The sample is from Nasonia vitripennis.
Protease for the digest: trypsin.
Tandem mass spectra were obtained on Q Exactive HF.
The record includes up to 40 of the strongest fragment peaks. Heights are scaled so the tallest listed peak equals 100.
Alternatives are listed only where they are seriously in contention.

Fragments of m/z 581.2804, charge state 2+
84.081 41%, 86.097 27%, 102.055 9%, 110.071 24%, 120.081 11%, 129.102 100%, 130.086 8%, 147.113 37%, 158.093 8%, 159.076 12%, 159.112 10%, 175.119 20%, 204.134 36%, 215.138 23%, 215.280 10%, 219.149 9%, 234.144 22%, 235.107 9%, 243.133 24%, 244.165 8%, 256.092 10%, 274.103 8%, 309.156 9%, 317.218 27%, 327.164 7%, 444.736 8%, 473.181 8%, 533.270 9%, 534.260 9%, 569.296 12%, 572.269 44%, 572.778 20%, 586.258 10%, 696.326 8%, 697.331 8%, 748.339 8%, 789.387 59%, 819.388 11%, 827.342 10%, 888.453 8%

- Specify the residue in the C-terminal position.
  The residue is lysine (K).

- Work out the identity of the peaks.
  y1 +K 147.113
y2 +G 204.134
y3 +I 317.218
y5 +HD 569.296
y7 +GY 789.387
y8 +V 888.453
y8^2+ 444.736
b3 +EGS 274.103
y1-H2O 129.102
y1-NH3 130.086
b3-H2O 256.092
a1 102.055
a2 159.076
precursor-H2O^2+ 572.269
int(GYHD) 473.181
imm. K-NH3 84.081
imm. L/I 86.097
imm. H 110.071

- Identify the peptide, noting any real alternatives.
  EGSVGYHDIGK
Confidence in the match: 0.99

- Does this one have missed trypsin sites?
  There are none.

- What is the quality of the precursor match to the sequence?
  Error 0.0 ppm vs. calculated m/z 581.2804.